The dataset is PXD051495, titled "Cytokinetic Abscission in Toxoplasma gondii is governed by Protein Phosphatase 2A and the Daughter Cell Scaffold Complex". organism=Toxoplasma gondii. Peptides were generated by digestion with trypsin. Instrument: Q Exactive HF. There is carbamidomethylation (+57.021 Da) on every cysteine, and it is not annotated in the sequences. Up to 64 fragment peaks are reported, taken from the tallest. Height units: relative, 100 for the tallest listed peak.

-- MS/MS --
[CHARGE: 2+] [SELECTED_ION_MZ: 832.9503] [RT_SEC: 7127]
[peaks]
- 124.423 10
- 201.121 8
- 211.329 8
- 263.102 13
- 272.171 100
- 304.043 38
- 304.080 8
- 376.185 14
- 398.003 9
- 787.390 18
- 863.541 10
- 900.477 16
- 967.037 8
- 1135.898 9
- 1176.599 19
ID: FDLIYLLLDTADPR (0.90)
Mods: none; Elemental formula: C78H121N17O23; Protein match: DNA helicase (TGME49_219700, S8EMY3); Protein positions: 769-782; Observed mass: 1663.886 Da; Order not fixed by the main ion series: F1-D2, I4-L6, L8-D12, P13-R14
Explained peaks: {"y2": 272.171, "y7": 787.390, "y8": 900.477, "b3": 376.185, "b2": 263.102}